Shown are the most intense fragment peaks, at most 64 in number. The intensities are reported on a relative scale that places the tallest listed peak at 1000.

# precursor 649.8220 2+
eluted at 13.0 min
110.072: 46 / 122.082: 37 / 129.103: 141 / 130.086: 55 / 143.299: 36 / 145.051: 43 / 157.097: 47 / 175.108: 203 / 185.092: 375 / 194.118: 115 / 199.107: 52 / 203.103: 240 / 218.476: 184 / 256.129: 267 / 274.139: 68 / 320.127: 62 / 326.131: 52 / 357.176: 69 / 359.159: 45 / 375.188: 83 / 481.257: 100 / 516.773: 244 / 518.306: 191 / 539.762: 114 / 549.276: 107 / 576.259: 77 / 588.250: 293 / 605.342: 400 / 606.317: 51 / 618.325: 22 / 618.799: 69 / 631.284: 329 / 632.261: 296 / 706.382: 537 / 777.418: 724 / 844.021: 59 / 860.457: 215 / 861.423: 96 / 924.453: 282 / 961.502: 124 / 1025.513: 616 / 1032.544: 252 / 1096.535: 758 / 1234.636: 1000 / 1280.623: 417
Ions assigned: y5 518.31; y6 +S 605.34; y7 +T 706.38; y8 +A 777.42; y9 +M(+15.99) 924.45; y10 +T 1025.51; y11 +A 1096.54; b2 +TT 203.10; b3 +A 274.14; b4 +T 375.19; y1-H2O 129.10; y1-NH3 130.09; y9-CH4SO 860.46; y10-CH4SO 961.50; y11-CH4SO 1032.54; y11-H2O++ 539.76; b2-H2O 185.09; b3-H2O 256.13; b4-H2O 357.18; a2 175.11; int. ATM(+15.99) 320.13
Possible identities:
#1 TTATM(+15.99)ATSGSARK - 0.99
Mods: oxidation on M5
Monoisotopic mass: 1297.6296 Da
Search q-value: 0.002
Protein: Eukaryotic initiation factor 4A-III (EIF4A3, P38919)
Taxon: Homo sapiens
Observed mass: 1297.629 Da

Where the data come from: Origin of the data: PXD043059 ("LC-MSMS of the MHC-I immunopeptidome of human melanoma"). Organism(s): Homo sapiens. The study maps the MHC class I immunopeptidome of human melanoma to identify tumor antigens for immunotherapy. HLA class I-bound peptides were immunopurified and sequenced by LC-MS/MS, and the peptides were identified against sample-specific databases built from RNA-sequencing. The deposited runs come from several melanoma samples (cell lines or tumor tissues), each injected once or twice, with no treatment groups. Recorded for this sample: extract: MHC class I immunoprecipitated peptides. The peptides were measured without protease digestion. The mass spectrometer was orbitrap.